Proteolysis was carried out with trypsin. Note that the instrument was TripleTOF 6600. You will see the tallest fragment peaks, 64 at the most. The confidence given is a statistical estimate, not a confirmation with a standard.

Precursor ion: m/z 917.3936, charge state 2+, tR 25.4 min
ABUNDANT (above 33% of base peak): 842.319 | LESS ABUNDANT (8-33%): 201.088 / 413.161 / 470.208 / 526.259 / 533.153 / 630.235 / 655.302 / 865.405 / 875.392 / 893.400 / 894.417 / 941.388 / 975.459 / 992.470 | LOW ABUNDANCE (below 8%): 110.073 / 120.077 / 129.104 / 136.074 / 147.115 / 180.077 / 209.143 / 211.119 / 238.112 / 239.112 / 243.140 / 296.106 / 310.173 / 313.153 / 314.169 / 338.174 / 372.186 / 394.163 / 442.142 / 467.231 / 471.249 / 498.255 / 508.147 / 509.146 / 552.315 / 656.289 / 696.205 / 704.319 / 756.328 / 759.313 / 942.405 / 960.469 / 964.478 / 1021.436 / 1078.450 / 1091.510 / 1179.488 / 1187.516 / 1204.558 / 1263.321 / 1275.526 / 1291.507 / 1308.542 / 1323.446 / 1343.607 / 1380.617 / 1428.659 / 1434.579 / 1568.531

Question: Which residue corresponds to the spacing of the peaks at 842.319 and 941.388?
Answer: Gap of 99.069 observed, consistent with residue mass 99.068 for valine (V).

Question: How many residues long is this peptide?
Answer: 15 residues in total.

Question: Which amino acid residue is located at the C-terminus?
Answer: Lysine, K.

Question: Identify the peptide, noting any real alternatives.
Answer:
1. (-17.03)-QTAELETHVPDC(+57.02)C(+57.02)YK, 99%

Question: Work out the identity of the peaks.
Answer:
y6	842.319
b9	992.470
y4	630.235
b8	893.400
b4	413.161
y7	941.388
internal AE	201.088
y3	470.208
b5	526.259
internal PDC(+57.02)C(+57.02)	533.153
a8	865.405
b8-H2O	875.392
b6	655.302
b9-NH3	975.459
Y immonium	136.074
y1	147.115
internal TH-CO	211.119
internal AEL	314.169
y10	1308.542
H immonium	110.073
y1-H2O	129.104
internal TH	239.112
y2	310.173
a5	498.255
b7	756.328
a9	964.478
y8	1078.450
y9	1179.488
b11	1204.558
b11-NH3	1187.516
y10-NH3	1291.507

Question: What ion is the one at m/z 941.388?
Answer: Assignment for m/z 941.388: y7, i.e. the last 7 residues (VPDCCYK), charge 1+.

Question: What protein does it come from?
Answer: Protein NETWORKED 4B-like (LOC101492278, A0A1S2Z0L3), residues 184 to 198.